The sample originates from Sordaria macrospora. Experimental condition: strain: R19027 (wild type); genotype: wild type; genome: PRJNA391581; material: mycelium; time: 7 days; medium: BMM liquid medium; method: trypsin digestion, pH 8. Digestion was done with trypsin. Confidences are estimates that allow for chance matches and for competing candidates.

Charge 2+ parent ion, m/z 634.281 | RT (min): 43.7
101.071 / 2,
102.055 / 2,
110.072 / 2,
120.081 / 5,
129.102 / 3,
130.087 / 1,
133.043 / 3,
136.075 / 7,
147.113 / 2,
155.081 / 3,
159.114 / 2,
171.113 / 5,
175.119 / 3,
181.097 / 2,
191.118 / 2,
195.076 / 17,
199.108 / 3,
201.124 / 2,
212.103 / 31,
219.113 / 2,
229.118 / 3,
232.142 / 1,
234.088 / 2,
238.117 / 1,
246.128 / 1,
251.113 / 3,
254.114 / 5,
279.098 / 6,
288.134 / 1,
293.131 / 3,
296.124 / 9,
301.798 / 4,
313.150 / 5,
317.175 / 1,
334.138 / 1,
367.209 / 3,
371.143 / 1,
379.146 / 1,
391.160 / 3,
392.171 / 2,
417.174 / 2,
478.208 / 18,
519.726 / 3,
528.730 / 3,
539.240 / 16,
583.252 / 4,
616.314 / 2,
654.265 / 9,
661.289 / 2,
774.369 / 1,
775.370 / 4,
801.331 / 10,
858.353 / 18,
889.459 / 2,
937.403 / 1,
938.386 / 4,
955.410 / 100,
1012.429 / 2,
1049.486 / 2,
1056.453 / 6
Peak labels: y1 +R = 175.119, y2 +G = 232.142, y3 +C[Carbamidomethyl] = 392.171, y4 +F = 539.240, y5 +D = 654.265, y6 +F = 801.331, y7 +G = 858.353, y8 +P = 955.410, y8^2+ = 478.208, y9 +T = 1056.453, y9^2+ = 528.730, b2 +NP = 212.103, b3 +T = 313.150, y8-H2O = 937.403, y8-NH3 = 938.386, y9-H2O^2+ = 519.726, b2-NH3 = 195.076, b3-NH3 = 296.124, internal PG = 155.081, internal PT-CO = 171.113, internal PT-H2O = 181.097, internal PT = 199.108, internal PGFD = 417.174, imm F = 120.081, imm C(cam) = 133.043
Rank 1: NPTPGFDFC[Carbamidomethyl]GR (high, 99%)
Mods: carbamidomethylation on C9 | Chemical formula: C55H78N16O17S | Theoretical neutral mass: 1266.5452 Da | Backbone bonds with an ion: 9 of 10 | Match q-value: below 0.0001 | Taxon: Sordaria macrospora | Observed mass: 1266.547 Da | Order not fixed by the main ion series: N1-P2